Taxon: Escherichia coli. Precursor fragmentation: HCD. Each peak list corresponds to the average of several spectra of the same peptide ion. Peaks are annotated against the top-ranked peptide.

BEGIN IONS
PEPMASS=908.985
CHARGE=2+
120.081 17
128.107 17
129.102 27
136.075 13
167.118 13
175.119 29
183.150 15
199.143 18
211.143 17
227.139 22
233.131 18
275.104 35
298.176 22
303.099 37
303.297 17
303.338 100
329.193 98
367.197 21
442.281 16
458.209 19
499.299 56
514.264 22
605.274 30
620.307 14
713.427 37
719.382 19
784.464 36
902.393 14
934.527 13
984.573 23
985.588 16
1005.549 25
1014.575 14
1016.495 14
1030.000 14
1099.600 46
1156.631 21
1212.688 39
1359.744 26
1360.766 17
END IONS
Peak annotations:
y_1 +R: 175.119
y_3 +PG: 329.193
y_4 +L: 442.281
y_5 +G: 499.299
y_7 +TL: 713.427
y_8 +A: 784.464
y_10 +SL: 984.573
y_11 +D: 1099.600
y_12 +L: 1212.688
y_13 +F: 1359.744
b_2 +[Acetyl]-LA: 227.139
b_3 +A: 298.176
b_4 +C[Carbamidomethyl]: 458.209
b_5 +F: 605.274
b_8-18: 902.393
a_1: 128.107
a_2: 199.143
internal LP-28: 183.150
internal LP: 211.143
imm(F): 120.081
y_10 M+1: 985.588
y_13 M+1: 1360.766
Call: [Acetyl]-LAAC[Carbamidomethyl]FLDSLATLGLPGR, probability 0.99
PTMs: acetylation on the N-terminus and carbamidomethylation on C4; Molecular formula: C81H133N21O24S; Theoretical neutral mass: 1815.9553 Da; Bonds covered: 12 of 16; Residues whose order the peaks leave open: L1-A2, S8-L9, T11-L12, P15-G16